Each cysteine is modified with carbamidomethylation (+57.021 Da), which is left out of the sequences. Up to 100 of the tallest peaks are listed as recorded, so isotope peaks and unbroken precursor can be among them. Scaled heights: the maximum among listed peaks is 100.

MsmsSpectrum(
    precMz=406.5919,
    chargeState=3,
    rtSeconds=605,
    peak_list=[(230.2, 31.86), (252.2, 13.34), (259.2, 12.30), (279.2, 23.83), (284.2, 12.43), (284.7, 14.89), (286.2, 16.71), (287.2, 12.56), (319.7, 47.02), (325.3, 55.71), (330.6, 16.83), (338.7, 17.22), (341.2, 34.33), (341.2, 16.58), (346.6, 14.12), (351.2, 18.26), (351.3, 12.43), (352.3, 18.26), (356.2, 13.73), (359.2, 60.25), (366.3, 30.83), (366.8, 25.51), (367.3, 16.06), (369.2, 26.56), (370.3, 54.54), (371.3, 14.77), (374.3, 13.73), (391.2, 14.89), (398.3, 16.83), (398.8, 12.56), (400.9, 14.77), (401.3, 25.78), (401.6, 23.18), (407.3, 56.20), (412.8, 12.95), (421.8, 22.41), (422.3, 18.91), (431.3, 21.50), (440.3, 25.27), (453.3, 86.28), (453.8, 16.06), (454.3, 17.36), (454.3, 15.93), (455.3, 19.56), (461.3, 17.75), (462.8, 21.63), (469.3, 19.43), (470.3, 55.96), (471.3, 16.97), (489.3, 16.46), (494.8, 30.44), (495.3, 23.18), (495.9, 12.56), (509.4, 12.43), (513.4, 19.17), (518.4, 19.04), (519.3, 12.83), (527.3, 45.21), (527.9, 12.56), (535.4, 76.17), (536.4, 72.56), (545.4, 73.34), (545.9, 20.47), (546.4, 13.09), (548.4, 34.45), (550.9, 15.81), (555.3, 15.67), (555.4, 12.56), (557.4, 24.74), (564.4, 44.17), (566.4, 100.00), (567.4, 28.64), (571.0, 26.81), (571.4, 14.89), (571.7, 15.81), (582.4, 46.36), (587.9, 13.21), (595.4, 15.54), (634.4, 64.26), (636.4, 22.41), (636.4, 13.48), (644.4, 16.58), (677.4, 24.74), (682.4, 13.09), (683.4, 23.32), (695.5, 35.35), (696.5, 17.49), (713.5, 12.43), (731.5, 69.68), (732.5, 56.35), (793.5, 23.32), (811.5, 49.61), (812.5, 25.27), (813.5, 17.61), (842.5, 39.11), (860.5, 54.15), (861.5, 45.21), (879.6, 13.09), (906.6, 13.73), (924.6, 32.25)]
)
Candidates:
- KTKEPVKKIF [almost certain, 99%]
Elemental formula: C58H100N14O14
Calculated mass: 1216.7543 Da
Error: -0.4 ppm
Source protein: Heterogeneous nuclear ribonucleoprotein D0 (HNRNPD, Q14103)
Peak annotations: 230.2 [b_2], 279.2 [y_2], 341.2 [b_3-NH3], 366.3 [y_6++], 469.3 [b_4-H2O], 470.3 [b_8++], 494.8 [y_8++], 535.4 [y_4], 545.4 [y_9++], 634.4 [y_5], 683.4 [b_6], 731.5 [y_6], 811.5 [b_7], 812.5 [b_7 isotope], 860.5 [y_7]

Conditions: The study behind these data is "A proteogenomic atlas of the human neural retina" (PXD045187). The biological source of the sample is Homo sapiens. The sample: material: neural retina; clinical group: healthy (no visual impairment). The protease used was chymotrypsin. Instrument of acquisition: timsTOF Pro 2. Fragments were measured at unit resolution, so match them within 0.5 m/z.